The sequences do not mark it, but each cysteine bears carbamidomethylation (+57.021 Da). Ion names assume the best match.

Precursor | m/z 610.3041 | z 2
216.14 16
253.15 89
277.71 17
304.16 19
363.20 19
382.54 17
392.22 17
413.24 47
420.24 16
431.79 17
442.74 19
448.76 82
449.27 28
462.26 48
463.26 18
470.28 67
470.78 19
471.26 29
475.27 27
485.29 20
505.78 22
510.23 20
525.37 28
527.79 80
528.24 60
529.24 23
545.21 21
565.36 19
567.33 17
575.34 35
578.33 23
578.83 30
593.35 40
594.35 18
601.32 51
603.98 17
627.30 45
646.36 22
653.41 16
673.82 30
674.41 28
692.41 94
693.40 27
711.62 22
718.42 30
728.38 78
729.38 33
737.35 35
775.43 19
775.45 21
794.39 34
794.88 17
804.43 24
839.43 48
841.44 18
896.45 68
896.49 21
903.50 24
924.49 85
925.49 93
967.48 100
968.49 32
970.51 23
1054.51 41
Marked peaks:
253.15 y2
363.20 y4-H2O
420.24 b7^2
448.76 b8^2
462.26 b4-H2O
485.29 y9^2
510.23 y5-H2O
527.79 b10^2
528.24 y5
529.24 y5 13C
565.36 a5
575.34 b5-H2O
593.35 b5
594.35 b5 13C
601.32 precursor-H2O^2
627.30 y6
674.41 b6-H2O
692.41 b6
693.40 b6 13C
839.43 b7
841.44 y8
896.45 b8
967.48 b9
968.49 b9 13C
1054.51 b10
Possible identities: {"SYKTIVM(+15.99)GASF": "very strong, 99%"}
PTMs: oxidation on M7
Share of listed intensity explained: 49%
Backbone bonds with an ion: 8 of 10
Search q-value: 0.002
Taxon: Homo sapiens
Neutral mass: 1218.594 Da
Stretches of unproven order: S1-Y2, T4-I5

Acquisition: The sample was taken from Homo sapiens. Sample conditions: material: neural retina; clinical group: healthy (no visual impairment). The proteins were cleaved with chymotrypsin. The instrument in this experiment was timsTOF Pro 2. Fragment m/z values are accurate only to about 0.5.